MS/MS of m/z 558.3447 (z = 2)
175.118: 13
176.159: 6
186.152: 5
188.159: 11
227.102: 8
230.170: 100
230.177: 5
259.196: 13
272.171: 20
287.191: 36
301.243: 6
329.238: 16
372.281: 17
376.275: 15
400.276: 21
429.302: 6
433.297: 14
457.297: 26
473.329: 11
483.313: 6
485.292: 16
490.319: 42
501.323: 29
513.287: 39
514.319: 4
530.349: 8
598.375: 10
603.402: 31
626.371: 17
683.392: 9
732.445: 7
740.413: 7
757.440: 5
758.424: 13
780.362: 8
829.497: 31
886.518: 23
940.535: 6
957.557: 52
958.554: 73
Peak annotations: intact tag = 230.170, y3 = 490.319, b3 = 513.287, b1 = 287.191, y6 = 829.497, y4 = 603.402, b4 = 626.371, a3 = 485.292, y1 = 376.275, y2 = 433.297, a1 = 259.196, a4 = 598.375, b5 = 683.392, b6 = 740.413, y5 = 732.445
Candidates, best first:
* (+229.16)-GPELGGK(+229.16): almost certain
Mods: a TMT 6/10/11-plex tag on the N-terminus and a TMT 6/10/11-plex tag on K7
Theoretical neutral mass: 1114.6752 Da
Error: -0.3 ppm
Cleavages seen: 6 of 6
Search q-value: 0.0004
Order taken from the database: none

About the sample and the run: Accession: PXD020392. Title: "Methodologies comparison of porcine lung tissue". The sample comes from Sus scrofa domesticus. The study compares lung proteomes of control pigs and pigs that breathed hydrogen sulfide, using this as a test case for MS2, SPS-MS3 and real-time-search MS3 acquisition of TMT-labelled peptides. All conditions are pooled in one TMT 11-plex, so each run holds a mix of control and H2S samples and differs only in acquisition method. Conditions of this sample: material: lung tissue; tmt mix: control and hydrogen sulfide inhalation lung samples; fraction: fraction 4. Protein cleavage by trypsin. Which instrument and fragmentation? Orbitrap Fusion Lumos and HCD.